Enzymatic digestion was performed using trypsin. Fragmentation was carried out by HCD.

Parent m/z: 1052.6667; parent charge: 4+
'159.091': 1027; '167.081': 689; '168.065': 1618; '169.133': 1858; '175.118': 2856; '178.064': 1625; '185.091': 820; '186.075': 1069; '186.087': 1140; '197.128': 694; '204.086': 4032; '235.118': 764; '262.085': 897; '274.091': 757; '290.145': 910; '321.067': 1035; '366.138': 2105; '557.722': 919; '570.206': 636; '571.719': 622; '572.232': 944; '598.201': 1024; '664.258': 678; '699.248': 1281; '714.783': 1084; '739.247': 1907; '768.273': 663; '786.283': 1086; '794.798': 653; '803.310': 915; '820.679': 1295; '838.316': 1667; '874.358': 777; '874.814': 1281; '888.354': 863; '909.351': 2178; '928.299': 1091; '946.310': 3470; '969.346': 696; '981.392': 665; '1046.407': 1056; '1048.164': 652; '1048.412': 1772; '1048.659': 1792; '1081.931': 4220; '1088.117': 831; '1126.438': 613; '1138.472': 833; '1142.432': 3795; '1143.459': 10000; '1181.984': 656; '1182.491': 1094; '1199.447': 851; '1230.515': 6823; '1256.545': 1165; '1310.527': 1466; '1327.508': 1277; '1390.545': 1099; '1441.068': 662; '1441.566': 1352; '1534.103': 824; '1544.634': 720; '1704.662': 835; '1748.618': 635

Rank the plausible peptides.
GC(cam)DQHTSC(cam)PVGQTC(cam)C(cam)PSLGGSWAC(cam)C(cam)QLPHAVC(cam)C(cam)EDR
Confidence: 99%

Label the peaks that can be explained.
imm. W at 159.09 | internal PS-18 at 167.08 | internal PV-28 at 169.13 | y1 at 175.12 | internal PS at 185.09 | internal GQ at 186.09 | internal PV at 197.13 | internal PH at 235.12 | internal TC(cam) at 262.09 | y2 at 290.15 | internal C(cam)C(cam) at 321.07 | a5 at 570.21 | b10^2+ at 571.72 | y9^2+ at 572.23 | b5 at 598.20 | b12^2+ at 664.26 | b6 at 699.25 | b13^2+ at 714.78 | y5 at 739.25 | b7-18 at 768.27 | b7 at 786.28 | b14^2+ at 794.80 | y21^3+ at 820.68 | y6 at 838.32 | b15^2+ at 874.81 | y14^2+ at 888.35 | y7 at 909.35 | b8-18 at 928.30 | b8 at 946.31 | y15^2+ at 981.39 | y8 at 1046.41 | prec-18^4+ at 1048.16 | prec-17^4+ at 1048.41 | prec-17^4+ iso1 at 1048.66 | y18^2+ at 1081.93 | y28^3+ at 1088.12 | y9-17 at 1126.44 | y19^2+ at 1138.47 | b10 at 1142.43 | y9 at 1143.46 | y20^2+ at 1181.98 | y20^2+ iso1 at 1182.49 | b11 at 1199.45 | y21^2+ at 1230.52 | y10 at 1256.55 | y22^2+ at 1310.53 | b12 at 1327.51 | y23^2+ at 1390.55 | y24^2+ at 1441.07 | y24^2+ iso1 at 1441.57 | y12 at 1544.63 | y13 at 1704.66 | b15 at 1748.62

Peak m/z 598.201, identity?
mz=598.201; ion=b5; description=the first 5 residues (GCDQH), charge 1+

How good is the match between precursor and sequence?
The expected m/z is 1052.6675, making the error -0.8 ppm.